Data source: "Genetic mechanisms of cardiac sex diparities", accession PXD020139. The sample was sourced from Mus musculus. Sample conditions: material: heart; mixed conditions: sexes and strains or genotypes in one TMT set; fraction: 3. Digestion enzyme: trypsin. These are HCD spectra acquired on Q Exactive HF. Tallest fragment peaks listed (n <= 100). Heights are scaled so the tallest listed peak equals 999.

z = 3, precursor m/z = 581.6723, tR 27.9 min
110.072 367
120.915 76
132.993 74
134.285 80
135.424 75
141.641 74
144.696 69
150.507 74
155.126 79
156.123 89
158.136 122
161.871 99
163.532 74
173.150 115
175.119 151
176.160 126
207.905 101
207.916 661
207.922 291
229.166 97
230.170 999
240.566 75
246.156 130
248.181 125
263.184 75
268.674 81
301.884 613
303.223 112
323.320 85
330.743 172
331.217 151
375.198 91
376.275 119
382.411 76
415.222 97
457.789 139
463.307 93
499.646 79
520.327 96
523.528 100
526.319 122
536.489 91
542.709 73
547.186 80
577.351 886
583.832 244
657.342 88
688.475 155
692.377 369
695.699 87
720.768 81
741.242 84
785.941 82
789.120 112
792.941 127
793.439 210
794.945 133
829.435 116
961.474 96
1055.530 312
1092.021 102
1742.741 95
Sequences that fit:
  [+229.1629]-TK[+229.1629]PEHDGGSK[+229.1629] - near certain, 99%
Mods: a TMT 6/10/11-plex tag on the N-terminus, a TMT 6/10/11-plex tag on K2 and a TMT 6/10/11-plex tag on K10
Chemical formula: C67[13C]12H130N17[15N]3O23
Backbone bonds with an ion: 8 of 9
Measured neutral mass: 1741.995 Da
Peptide ends: one end was not made by the enzyme
Residues whose order the peaks leave open: P3-E4
Peak annotations:
- immonium H, 110.072
- cleaved tag, 230.170
- a1, 303.223
- b1, 331.217
- y1, 376.275
- y6²⁺, 415.222
- b4²⁺, 457.789
- y2, 463.307
- y3, 520.327
- b5²⁺, 526.319
- y4, 577.351
- b6²⁺, 583.832
- b2, 688.475
- y5, 692.377
- y6, 829.435
- y8, 1055.530